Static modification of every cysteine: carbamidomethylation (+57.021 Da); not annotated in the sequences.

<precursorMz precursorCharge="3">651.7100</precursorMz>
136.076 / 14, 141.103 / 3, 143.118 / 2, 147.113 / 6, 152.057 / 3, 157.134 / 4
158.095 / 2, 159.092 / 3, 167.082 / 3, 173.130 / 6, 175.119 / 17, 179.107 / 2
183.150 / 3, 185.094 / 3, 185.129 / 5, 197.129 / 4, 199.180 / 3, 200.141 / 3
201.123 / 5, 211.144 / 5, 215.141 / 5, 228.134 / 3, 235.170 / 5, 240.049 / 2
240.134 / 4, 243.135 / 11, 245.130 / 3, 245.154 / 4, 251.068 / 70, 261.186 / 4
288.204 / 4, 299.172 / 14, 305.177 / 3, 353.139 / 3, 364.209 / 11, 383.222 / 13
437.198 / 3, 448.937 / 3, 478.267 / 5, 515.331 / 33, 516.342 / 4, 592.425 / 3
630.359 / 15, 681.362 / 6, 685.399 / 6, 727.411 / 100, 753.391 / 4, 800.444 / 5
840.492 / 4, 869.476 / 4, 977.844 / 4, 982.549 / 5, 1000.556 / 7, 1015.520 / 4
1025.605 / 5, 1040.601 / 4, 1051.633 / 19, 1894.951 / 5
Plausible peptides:
  LANIMKEISLLPDNLLR - 99%
Mass error: -2.4 ppm | Bonds covered: 9 of 16 | Species: Homo sapiens | Neutral mass: 1952.108 Da | Order not shown by the fragments: L1-A2, I4-S9, N14-L15
Assignments: a(2) 157.13 | y(1)-NH3 158.10 | internal IS-CO 173.13 | y(1) 175.12 | internal LP-CO 183.15 | b(2) 185.13 | internal NI-CO 200.14 | internal IS 201.12 | internal LP 211.14 | internal EI-CO 215.14 | internal NI 228.13 | internal EI 243.14 | y(2) 288.20 | b(3) 299.17 | y(6)++ 364.21 | y(4) 515.33 | y(5) 630.36 | y(6) 727.41 | y(7) 840.49 | b(9)-H2O 982.55 | b(9) 1000.56

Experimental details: Sample from Homo sapiens. Recorded for this sample: material: colon mucosa biopsy (sigmoid); clinical group: ulcerative colitis (non-inflamed tissue); method: nanoLC C18, Q Exactive Plus, positive DDA, label-free. The proteins were cleaved with trypsin. Fragmentation was done with HCD.